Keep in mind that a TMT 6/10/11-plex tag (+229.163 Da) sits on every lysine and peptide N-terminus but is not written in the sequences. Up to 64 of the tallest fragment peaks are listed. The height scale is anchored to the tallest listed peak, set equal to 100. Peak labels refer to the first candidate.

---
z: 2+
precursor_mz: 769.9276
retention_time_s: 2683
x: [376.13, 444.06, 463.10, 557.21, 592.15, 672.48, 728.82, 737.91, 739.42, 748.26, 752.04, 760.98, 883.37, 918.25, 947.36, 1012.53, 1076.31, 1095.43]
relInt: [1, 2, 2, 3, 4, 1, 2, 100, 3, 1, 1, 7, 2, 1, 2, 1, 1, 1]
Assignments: {"376.13": "y1", "444.06": "b2", "463.10": "y2", "557.21": "b3", "592.15": "y3", "760.98": "prec-H2O^2", "947.36": "b6", "1076.31": "b7"}
ID: TIIM(ox)QDESK
How sure: probable, 90%
Alternatives: -
Mods: oxidation on M4
Theoretical neutral mass: 1537.8427 Da
Error: -1.4 ppm
Share of listed intensity explained: 17%
Bonds covered: 5 of 8
Protein match: Dedicator of cytokinesis protein 5 (DOCK5, Q9H7D0)
Location: 1209-1217
Measured neutral mass: 1537.841 Da
Residues the ladder does not order: T1-I2, M4-D6

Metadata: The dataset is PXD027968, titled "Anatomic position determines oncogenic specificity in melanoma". Species: Homo sapiens. Conditions of this sample: strain: WM3918; material: melanoma cells; genotype: CRKL overexpression; extract: anti-V5 immunoprecipitation; multiplexed groups: V5-tagged CRKL bait (6 replicates) and untagged CRKL control (5 replicates). Protein cleavage by trypsin. The fragmentation method was CID, and the measurements were made on Orbitrap Fusion Lumos. The fragment scans are low resolution (about ±0.5 m/z).